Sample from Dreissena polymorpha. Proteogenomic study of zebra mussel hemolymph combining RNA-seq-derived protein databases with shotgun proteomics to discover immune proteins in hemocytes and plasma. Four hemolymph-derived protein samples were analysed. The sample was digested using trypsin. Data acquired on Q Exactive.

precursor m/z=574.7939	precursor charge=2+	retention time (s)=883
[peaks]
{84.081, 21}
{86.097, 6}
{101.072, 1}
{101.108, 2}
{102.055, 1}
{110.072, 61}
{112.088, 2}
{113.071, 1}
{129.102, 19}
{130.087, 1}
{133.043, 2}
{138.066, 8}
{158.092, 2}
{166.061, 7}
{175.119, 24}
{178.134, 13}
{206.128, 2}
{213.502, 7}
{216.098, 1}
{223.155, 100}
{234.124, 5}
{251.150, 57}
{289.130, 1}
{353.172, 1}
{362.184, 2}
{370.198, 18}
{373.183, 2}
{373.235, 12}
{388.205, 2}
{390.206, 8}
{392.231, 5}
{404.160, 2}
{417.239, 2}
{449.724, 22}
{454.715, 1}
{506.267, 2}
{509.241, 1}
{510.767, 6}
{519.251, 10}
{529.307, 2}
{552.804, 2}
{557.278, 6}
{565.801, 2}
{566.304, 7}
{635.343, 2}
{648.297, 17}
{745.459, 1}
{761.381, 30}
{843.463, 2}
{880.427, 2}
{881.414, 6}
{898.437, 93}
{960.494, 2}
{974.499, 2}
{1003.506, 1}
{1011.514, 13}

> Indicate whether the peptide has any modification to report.
The answer is no.

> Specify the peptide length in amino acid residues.
It has 9 residues.

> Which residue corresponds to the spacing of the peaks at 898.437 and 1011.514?
Measured gap 113.077 versus residue mass 113.084: a match to leucine or isoleucine (L/I).

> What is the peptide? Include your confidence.
HIHLEESQR (high)

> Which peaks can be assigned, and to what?
  175.119 y1 +R
  390.206 y3 +SQ
  519.251 y4 +E
  648.297 y5 +E
  761.381 y6 +L
  898.437 y7 +H
  449.724 y7(2+)
  1011.514 y8 +I
  506.267 y8(2+)
  251.150 b2 +HI
  388.205 b3 +H
  158.092 y1-17
  373.183 y3-17
  880.427 y7-18
  881.414 y7-17
  370.198 b3-18
  223.155 a2
  216.098 internal SQ
  86.097 immonium L/I
  101.072 immonium Q
  102.055 immonium E
  110.072 immonium H
  112.088 immonium R-17

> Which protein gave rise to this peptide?
Uncharacterized protein (DPMN_109177, A0A9D4QLQ9), residues 489 to 497.

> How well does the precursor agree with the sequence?
We calculate m/z 574.7940, so the error is -0.1 ppm.